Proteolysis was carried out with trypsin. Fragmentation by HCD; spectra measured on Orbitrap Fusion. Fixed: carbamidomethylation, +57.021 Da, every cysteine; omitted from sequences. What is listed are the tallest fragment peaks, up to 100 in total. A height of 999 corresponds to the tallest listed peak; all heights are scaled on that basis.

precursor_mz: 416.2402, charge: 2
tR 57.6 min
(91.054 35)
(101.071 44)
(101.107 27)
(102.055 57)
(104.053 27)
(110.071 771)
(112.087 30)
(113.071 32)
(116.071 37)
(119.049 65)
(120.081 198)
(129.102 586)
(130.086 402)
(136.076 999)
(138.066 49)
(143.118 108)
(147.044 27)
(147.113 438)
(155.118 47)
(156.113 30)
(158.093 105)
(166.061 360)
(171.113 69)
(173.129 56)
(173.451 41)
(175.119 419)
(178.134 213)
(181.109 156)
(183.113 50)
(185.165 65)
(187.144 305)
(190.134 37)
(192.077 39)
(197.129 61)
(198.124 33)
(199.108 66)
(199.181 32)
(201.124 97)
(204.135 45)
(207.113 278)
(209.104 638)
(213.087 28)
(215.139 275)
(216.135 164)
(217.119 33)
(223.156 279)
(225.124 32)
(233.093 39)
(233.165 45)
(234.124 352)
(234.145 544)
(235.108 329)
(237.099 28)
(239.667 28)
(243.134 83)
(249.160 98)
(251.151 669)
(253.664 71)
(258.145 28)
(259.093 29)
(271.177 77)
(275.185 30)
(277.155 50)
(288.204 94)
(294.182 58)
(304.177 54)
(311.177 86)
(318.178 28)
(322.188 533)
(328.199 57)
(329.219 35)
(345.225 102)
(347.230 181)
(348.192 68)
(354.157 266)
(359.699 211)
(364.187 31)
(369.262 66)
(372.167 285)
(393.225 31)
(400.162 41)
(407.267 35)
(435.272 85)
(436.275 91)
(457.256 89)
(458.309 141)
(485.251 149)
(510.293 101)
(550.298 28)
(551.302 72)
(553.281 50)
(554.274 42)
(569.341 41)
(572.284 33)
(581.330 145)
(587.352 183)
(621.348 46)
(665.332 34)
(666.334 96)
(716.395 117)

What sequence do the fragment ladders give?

Since the precursor at m/z 416.2402 has charge 2+, its neutral mass is 830.466 Da.

y series from the C-terminal end, starting value H2O + H+ (19.018):
y1 147.113: +128.095 = K
y2 234.145: +87.032 = S
y3 347.230: +113.085 = L/I
y4 510.293: +163.063 = Y
y5 581.330: +71.037 = A
Taking the last y ion from MH+ leaves 250.14 = a gap that may be H + L/I (this step gives no order)

The b ions, taken from the N-terminus, build up from a proton (1.007):
b2 251.151: +250.144 = a gap that may be H + L/I (this step gives no order)
b3 322.188: +71.037 = A
b4 485.251: +163.063 = Y
Gap between the last b ion and the whole peptide (MH+, less water): 328.21 = residues not identified by this step

From these steps alone: (250.144 Da)AYLSK. Mass does not tell L from I, so L stands for either.

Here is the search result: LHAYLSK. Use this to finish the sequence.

- LH: calculated 250.143, observed 250.144
The whole peptide comes to 830.465 Da, against 830.466 measured.

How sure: firm
What each peak is: 101.107 imm. K; 110.071 imm. H; 129.102 y1-H2O; 130.086 y1-NH3; 136.076 imm. Y; 147.113 y1; 173.129 int LS-CO; 181.109 int HA-CO; 183.113 int LS-H2O; 201.124 int LS; 207.113 int AY-CO; 209.104 int HA; 216.135 y2-H2O; 217.119 y2-NH3; 223.156 a2; 234.124 b4-H2O(2+); 234.145 y2; 235.108 int AY; 249.160 int YL-CO; 251.151 b2; 277.155 int YL; 304.177 b3-H2O; 322.188 b3; 329.219 y3-H2O; 347.230 y3; 348.192 int AYL; 359.699 y6(2+); 364.187 int YLS; 372.167 int HAY; 457.256 a4; 485.251 b4; 510.293 y4; 581.330 y5